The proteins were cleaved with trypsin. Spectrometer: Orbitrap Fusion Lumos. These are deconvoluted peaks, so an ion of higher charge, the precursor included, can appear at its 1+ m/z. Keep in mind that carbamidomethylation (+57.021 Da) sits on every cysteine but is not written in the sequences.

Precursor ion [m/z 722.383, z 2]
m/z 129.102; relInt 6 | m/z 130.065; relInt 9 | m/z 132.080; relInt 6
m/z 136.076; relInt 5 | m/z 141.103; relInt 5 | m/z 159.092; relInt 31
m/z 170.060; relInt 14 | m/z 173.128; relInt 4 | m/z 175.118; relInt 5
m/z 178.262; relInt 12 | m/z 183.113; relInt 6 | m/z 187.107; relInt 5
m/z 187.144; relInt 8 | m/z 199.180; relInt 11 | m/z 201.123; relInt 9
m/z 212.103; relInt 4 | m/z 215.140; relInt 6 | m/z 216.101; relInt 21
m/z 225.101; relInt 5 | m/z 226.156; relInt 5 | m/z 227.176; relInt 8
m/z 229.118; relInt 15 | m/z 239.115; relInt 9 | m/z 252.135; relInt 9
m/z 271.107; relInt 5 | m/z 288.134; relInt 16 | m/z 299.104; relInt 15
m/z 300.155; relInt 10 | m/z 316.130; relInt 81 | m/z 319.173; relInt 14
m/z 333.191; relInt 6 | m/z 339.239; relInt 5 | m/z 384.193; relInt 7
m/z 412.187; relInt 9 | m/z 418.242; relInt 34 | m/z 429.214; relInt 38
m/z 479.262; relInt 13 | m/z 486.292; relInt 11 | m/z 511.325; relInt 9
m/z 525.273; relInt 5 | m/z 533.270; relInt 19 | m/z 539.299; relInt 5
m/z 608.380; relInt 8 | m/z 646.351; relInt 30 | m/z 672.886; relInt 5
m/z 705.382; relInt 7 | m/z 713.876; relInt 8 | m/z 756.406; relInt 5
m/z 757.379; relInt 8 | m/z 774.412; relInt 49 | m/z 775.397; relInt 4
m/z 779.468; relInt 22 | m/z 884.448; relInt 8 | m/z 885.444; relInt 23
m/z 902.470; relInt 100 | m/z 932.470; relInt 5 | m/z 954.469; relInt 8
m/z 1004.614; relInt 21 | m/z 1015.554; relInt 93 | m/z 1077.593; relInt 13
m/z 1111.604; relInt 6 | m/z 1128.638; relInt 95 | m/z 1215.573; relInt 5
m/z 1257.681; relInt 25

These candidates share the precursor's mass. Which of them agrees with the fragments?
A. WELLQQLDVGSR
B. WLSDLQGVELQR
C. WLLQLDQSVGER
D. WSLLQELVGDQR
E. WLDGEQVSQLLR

Answer: A (WELLQQLDVGSR). Matched b and y ions per candidate: 12 for A, 2 for B, 2 for C, 3 for D and 2 for E.

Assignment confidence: confident, 99%
Fragment ions: y1 175.118 | y3 319.173 | y4 418.242 | y5 533.270 | y6 646.351 | y7 774.412 | y8 902.470 | y9 1015.554 | y10 1128.638 | y11 1257.681 | b2 316.130 | b3 429.214 | y7-H2O 756.406 | y7-NH3 757.379 | y8-NH3 885.444 | y10-NH3 1111.604 | a2 288.134 | parent-NH3++ 713.876 | int LL-CO 199.180 | int LD-CO 201.123 | int LL 227.176 | int LD 229.118 | immonium W 159.092